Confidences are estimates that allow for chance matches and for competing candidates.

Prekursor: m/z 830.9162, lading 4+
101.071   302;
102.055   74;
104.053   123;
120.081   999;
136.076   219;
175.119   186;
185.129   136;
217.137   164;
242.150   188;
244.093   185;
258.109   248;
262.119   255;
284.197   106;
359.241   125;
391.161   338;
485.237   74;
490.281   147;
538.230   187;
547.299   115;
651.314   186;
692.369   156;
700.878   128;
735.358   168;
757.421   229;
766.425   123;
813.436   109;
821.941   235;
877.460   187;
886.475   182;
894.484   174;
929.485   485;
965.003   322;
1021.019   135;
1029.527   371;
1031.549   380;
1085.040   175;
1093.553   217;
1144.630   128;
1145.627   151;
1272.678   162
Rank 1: FNEFIQNELQEASQELQQIHQYIMALR (0.99)
Modified residues: none; Chemical formula: C147H226N40O46S; Backbone bonds with an ion: 19 of 26; Protein's organism: Homo sapiens; Observed mass: 3319.636 Da
Explained peaks:
101.071   302 Imm-Q;
102.055   74 Imm-E;
104.053   123 Imm-M;
120.081   999 Imm-F;
136.076   219 Imm-Y;
175.119   186 y1;
185.129   136 internal AL;
217.137   164 ?;
242.150   188 internal IQ;
244.093   185 internal NE;
258.109   248 internal QE;
262.119   255 b2;
284.197   106 ?;
359.241   125 y3;
391.161   338 b3;
485.237   74 internal IQNE;
490.281   147 y4;
538.230   187 b4;
547.299   115 ?;
651.314   186 b5;
692.369   156 y11-NH3++;
700.878   128 y11++;
735.358   168 ?;
757.421   229 y12++;
766.425   123 y6;
813.436   109 ?;
821.941   235 y13++;
877.460   187 y7-NH3;
886.475   182 ?;
894.484   174 y7;
929.485   485 y15++;
965.003   322 y16++;
1021.019   135 y17-NH3++;
1029.527   371 y17++;
1031.549   380 y8;
1085.040   175 y18-NH3++;
1093.553   217 y18++;
1144.630   128 y9;
1145.627   151 y9 13C;
1272.678   162 y10

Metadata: Source species: Homo sapiens. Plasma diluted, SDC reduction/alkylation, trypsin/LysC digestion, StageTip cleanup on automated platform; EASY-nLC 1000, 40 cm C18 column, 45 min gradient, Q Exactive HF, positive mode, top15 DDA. Recorded for this sample: material: blood plasma. Digestion of the proteins employed trypsin. Fragmented by HCD.